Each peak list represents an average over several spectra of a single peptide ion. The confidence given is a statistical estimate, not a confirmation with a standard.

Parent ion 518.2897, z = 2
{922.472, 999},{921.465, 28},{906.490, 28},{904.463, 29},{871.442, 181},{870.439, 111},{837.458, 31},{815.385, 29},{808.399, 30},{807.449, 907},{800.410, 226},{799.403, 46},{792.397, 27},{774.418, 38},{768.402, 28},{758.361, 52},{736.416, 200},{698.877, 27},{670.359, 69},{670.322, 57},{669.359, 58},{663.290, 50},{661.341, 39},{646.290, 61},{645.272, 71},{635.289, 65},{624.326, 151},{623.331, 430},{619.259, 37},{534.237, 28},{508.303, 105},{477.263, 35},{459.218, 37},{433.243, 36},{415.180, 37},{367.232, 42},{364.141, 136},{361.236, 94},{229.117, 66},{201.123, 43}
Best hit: IDAIDFTIK (confidence 99%)
Modifications: none
Calculated mass: 1034.5648 Da
Share of listed intensity explained: 72%
Bond coverage: 6 of 8
Source protein: Pyruvate, phosphate dikinase regulatory protein, chloroplastic (PDRP1, Q195N6)
Location: 266-274
Species: Zea mays
Residues the ladder does not order: T7-K9
Peak annotations: 201.123: a2 | 229.117: b2 | 361.236: y3 | 364.141: int DFT | 415.180: int DAID | 508.303: y4 | 623.331: y5 | 624.326: y5 13C | 736.416: y6 | 758.361: b7-18 | 807.449: y7 | 871.442: b8-18 | 904.463: y8-18 | 922.472: y8

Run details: The sample was taken from Zea mays. Ions fragmented via CID.